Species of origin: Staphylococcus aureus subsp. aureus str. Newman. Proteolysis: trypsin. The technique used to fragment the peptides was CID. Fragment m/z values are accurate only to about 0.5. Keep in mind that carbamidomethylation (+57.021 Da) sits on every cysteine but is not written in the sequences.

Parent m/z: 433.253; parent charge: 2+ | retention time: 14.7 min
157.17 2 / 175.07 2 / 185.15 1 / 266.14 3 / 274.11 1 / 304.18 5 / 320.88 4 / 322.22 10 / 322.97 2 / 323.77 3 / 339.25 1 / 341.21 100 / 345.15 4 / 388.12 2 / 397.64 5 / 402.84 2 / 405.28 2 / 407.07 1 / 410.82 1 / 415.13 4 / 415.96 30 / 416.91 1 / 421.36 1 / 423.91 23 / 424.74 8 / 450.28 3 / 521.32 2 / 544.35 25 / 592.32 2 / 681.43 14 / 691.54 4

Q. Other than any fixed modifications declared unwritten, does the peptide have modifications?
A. None.

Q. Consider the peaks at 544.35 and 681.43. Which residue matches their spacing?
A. Observed difference: 137.08. Matching residue: histidine (H). Residue mass: 137.06.

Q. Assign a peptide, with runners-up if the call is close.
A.
1) AIHQAAVR (0.99)

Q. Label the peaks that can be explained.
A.
b(3)-H2O 304.18
b(3) 322.22
y(6)²⁺ 341.21
y(3) 345.15
b(4) 450.28
b(5) 521.32
y(5) 544.35
b(6) 592.32
y(6) 681.43
b(7) 691.54

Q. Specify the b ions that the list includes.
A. b3, b4, b5, b6 and b7.

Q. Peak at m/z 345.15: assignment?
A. The identity of the m/z 345.15 peak is y(3): the last 3 residues (AVR), charge 1+.

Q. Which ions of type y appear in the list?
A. y3, y5 and y6.

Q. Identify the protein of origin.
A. 5-methyltetrahydrofolate-homocysteine methyltransferase (metH, A0A0H3KAS5), residues 81 to 88.